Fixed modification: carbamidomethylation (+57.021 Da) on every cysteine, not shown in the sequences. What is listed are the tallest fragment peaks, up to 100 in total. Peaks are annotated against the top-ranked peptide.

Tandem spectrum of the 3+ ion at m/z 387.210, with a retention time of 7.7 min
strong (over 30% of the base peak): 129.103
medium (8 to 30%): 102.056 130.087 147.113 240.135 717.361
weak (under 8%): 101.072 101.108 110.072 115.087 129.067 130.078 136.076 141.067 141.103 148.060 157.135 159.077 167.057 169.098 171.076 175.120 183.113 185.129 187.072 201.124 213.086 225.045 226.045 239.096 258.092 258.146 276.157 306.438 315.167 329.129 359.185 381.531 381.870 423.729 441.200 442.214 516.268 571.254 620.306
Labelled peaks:
147.11  y1
276.16  y2
620.31  y5
717.36  y6
359.19  y6(2+)
516.27  y9(2+)
315.17  b3
129.10  y1-H2O
130.09  y1-NH3
258.15  y2-H2O
169.10  b2-NH3
101.11  a1
329.13  int. PCA
442.21  int. PCAL
571.25  int. PCALE
102.06  immonium E
Possible sequences:
1. KGEKPCALEK (99%)
Molecular formula: C49H86N14O16S | Calculated monoisotopic mass: 1158.6067 Da | Bonds covered: 6 of 9 | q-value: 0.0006 | Taxon: Homo sapiens | Observed mass: 1158.608 Da

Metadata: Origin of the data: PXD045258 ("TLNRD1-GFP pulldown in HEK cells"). Taxonomy: Homo sapiens. The sample: strain: HEK293T; material: cell lysate; genotype: transient expression of GFP-TLNRD1; treatment: GFP-TLNRD1 bait; medium: DMEM with 10% fetal bovine serum; extract: GFP-Trap pulldown. Enzymatic digestion was performed using trypsin. Setup: Orbitrap Fusion Lumos, HCD.